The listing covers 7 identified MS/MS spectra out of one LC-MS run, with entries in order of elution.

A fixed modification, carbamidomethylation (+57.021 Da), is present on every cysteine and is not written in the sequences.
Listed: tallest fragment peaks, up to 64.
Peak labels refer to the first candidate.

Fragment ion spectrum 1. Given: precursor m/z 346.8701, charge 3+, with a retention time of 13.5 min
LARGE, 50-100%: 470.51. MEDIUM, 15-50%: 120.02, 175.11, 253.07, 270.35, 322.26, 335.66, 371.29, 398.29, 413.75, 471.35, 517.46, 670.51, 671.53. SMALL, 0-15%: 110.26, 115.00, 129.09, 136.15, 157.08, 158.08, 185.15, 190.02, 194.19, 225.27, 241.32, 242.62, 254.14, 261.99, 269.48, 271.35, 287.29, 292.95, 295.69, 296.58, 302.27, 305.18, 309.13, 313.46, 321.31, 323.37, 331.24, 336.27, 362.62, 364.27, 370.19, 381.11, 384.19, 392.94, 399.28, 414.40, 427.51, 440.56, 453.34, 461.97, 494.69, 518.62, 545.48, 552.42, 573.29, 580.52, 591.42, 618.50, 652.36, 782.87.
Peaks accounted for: 175.11 y_1 +R, 322.26 y_2 +F, 573.29 y_5 +GGH, 287.29 y_5++, 670.51 y_6 +P, 335.66 y_6++, 413.75 y_7++ +R, 470.51 y_8++ +L, 580.52 b_6, 185.15 b_3++ or a_2, 110.26 imm(H), 120.02 imm(F), 671.53 y_6 iso1
Best candidate: VLRPGGHFR
Certainty: high, 99%
Intensity explained: 42%; Protein's organism: Methylorubrum extorquens; Residues whose order the peaks leave open: none

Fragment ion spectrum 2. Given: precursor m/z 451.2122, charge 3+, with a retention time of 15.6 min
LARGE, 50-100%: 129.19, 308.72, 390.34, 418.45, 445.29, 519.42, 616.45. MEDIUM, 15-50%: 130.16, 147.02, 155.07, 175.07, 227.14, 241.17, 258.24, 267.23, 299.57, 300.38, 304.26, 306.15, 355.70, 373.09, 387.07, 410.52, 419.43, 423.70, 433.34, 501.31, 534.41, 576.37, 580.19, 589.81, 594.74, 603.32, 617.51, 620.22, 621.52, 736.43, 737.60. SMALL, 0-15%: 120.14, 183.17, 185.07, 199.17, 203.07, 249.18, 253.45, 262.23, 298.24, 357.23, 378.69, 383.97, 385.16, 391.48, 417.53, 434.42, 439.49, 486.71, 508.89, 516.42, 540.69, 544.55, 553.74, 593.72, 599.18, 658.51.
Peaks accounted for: 175.07 y_1 +R, 262.23 y_2 +S, 390.34 y_3 +Q, 519.42 y_4 +E, 616.45 y_5 +P, 308.72 y_5++, 258.24 b_2 +TR, 534.41 b_4 +FE, 736.43 b_6 +SD, 417.53 b_7++ +P, 516.42 b_4-H2O, 445.29 precursor-H2O+++, 120.14 imm(F), 391.48 y_3 iso1, 617.51 y_5 iso1, 737.60 b_6 iso1
Best candidate: TRFESDPEQSR
Certainty: high, 99%
Intensity explained: 39%; Residues whose order the peaks leave open: T1-R2, F3-E4, S5-D6

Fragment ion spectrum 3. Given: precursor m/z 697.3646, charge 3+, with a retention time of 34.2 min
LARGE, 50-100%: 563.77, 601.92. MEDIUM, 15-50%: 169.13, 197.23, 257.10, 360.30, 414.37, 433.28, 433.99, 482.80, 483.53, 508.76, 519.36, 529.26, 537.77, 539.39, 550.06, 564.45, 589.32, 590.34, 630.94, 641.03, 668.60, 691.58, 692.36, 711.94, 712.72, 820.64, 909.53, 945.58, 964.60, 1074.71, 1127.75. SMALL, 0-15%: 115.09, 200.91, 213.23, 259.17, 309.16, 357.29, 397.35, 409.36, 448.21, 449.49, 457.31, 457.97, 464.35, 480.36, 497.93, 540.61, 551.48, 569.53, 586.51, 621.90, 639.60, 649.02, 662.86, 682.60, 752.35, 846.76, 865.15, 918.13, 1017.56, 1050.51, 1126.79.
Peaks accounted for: 539.39 y_4, 668.60 y_5 +E, 1126.79 y_9, 601.92 y_17+++, 945.58 y_18++ +S, 213.23 b_4++, 569.53 b_6 +GS, 964.60 b_11, 482.80 b_11++, 649.02 b_19+++, 464.35 b_5-H2O, 551.48 b_6-H2O, 563.77 b_17+++ or y_9++, 711.94 b_15++ or y_13++, 691.58 precursor-H2O+++
Best candidate: VTSHGSVPAGAPFDVEHVRK
Certainty: fairly high, 90%
Intensity explained: 34%; Residues whose order the peaks leave open: V1-T2, G5-S6, V7-A11, P12-V15, H17-R19

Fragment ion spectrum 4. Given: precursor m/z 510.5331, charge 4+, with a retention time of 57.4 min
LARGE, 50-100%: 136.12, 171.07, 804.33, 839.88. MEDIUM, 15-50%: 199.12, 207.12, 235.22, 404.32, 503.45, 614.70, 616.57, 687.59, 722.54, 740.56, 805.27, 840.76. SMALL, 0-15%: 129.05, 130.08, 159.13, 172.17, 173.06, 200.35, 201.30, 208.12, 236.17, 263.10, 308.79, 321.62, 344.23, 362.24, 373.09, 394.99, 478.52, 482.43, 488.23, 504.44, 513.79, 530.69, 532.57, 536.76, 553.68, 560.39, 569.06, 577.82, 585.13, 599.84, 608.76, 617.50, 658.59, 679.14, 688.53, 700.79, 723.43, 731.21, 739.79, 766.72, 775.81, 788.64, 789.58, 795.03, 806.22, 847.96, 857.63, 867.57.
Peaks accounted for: 404.32 y_3 +TRK, 503.45 y_4 +V, 616.57 y_5 +L, 308.79 y_5++, 687.59 y_6 +A, 788.64 y_7 +T, 679.14 y_11++, 722.54 y_12++ +S, 804.33 y_13++ +Y, 536.76 y_13+++, 839.88 y_14++ +A, 560.39 y_14+++, 614.70 y_15+++ +Y, 199.12 b_2 +VV, 362.24 b_3 +Y, 136.12 imm(Y), 159.13 imm(W), 504.44 y_4 iso1, 688.53 y_6 iso1, 789.58 y_7 iso1
Best candidate: VVYAYSRPEWTALVTRK
Certainty: high, 99%
Intensity explained: 52%; Residues whose order the peaks leave open: R7-W10, T15-K17

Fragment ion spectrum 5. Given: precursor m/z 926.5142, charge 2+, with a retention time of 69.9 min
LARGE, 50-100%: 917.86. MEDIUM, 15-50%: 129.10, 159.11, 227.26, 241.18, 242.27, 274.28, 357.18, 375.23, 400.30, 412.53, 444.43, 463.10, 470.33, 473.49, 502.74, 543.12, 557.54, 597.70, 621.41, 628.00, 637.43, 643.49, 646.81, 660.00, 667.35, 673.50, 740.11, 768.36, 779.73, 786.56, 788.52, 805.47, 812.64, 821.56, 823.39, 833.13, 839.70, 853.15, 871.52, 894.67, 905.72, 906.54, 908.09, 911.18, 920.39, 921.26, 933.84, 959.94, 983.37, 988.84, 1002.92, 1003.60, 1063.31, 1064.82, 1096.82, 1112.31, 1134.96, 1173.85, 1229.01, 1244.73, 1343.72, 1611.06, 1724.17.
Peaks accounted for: 357.18 y_3 +PLK, 673.50 y_6 +SQT, 786.56 y_7 +I, 933.84 y_8 +F, 1096.82 y_9 +Y, 1611.06 y_14, 1724.17 y_15 +L, 242.27 b_2 +KL, 400.30 b_4 +GT, 643.49 b_6 +QD, 129.10 y_1-H2O, 917.86 precursor-H2O++
Best candidate: KLGTQDLYFISQTPLK
Certainty: high, 99%
Intensity explained: 24%; Residues whose order the peaks leave open: G3-T4, Q5-D6, S11-T13, P14-K16

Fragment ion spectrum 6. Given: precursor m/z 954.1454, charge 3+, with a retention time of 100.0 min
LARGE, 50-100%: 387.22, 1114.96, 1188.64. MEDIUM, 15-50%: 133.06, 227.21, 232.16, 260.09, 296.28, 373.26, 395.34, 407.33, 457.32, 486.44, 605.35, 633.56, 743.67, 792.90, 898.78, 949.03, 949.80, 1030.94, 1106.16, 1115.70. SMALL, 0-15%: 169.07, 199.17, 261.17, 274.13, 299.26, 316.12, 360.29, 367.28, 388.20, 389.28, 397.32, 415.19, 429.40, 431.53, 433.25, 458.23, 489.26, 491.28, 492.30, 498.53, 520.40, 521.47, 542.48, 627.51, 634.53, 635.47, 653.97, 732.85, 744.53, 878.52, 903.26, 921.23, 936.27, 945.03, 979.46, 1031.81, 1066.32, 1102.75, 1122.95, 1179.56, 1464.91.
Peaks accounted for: 360.29 y_4, 491.28 y_5 +M, 653.97 y_12++, 1464.91 y_14 +GT, 732.85 y_14++, 489.26 y_14+++, 898.78 y_17++ +PSF, 949.03 y_18++ +T, 1030.94 y_19++ +Y, 1066.32 y_20++ +A, 1114.96 y_21++ +P, 743.67 y_21+++, 227.21 b_2 +IL, 387.22 b_3 +C, 486.44 b_4 +V, 633.56 b_5 +F, 199.17 a_2, 605.35 a_5, 388.20 b_3 iso1
Best candidate: ILCVFPAYTPSFGTFSHAYPLMGGVK
Certainty: fairly high, 90%
Intensity explained: 42%; Residues whose order the peaks leave open: P10-F12, G13-T14, F15-L21, G23-K26

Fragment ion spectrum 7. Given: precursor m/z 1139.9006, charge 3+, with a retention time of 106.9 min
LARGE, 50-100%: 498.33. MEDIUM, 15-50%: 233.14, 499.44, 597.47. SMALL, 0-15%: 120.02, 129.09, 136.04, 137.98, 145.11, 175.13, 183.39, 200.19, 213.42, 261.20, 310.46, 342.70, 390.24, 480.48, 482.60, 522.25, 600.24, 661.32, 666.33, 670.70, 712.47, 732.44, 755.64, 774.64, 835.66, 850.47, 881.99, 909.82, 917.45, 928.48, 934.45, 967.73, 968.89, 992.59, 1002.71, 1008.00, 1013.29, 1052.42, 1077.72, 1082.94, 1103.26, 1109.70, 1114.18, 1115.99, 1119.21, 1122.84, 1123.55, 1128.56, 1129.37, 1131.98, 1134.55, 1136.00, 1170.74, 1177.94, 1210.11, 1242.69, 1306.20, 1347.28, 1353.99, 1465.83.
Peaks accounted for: 175.13 y_1 +R, 498.33 y_4 +PPE, 597.47 y_5 +V, 712.47 y_6 +D, 967.73 y_9 +ALA, 1129.37 y_21++, 261.20 b_2 +FI, 390.24 b_3 +E, 661.32 b_6 +VGD, 732.44 b_7 +A, 917.45 b_9 +QG, 774.64 b_16++, 1077.72 y_10-H2O, 233.14 a_2, 120.02 imm(F), 499.44 y_4 iso1, 968.89 y_9 iso1
Best candidate: FIEVGDAQGGEGDDGTKLFTALTQALADVPPER
Certainty: fairly high, 90%
Intensity explained: 45%; Residues whose order the peaks leave open: F1-I2, V4-D6, Q8-G9, G10-G12, D13-T16, K17-Q24, A25-A27, P30-E32

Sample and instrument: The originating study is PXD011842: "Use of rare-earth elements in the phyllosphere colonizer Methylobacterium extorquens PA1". The sample was obtained from Methylorubrum extorquens PA1. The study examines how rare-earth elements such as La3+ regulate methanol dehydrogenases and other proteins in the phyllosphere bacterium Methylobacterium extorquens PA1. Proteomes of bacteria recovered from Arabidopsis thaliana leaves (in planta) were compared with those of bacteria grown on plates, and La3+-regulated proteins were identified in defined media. Digest: trypsin. Acquisition details: instrument Orbitrap Fusion, fragmentation HCD. The fragment scans are low resolution (about ±0.5 m/z).